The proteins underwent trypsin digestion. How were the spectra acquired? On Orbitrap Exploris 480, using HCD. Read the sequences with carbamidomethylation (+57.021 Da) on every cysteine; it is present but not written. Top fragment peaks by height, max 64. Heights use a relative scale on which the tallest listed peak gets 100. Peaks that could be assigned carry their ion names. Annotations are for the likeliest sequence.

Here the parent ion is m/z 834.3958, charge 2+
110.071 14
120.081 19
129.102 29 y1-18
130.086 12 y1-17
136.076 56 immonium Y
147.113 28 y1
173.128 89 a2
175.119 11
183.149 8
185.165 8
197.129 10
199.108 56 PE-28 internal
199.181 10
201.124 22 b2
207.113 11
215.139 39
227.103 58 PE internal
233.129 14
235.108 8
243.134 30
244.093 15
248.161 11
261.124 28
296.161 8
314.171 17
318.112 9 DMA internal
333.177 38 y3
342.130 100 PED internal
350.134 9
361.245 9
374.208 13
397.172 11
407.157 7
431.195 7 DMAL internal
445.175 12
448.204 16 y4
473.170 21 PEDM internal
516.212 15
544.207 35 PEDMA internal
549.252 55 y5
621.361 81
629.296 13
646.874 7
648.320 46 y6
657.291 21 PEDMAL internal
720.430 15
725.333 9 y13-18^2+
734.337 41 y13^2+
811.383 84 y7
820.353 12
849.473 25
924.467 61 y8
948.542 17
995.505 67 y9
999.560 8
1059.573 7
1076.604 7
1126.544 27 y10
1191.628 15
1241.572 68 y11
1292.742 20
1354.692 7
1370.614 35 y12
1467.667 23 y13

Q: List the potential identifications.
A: SLPEDMALYVTDGEK, very strong, 99%
Apparently also in the isolation window: ELAYDQVEVPYLTK (2+, m/z 834.43): b2 = 243.134, y2 = 248.161, b3 = 314.171, y3 = 361.245, y5 = 621.361, y6 = 720.430, y7 = 849.473, y8 = 948.542, y9 = 1076.604, y10 = 1191.628, y11 = 1354.692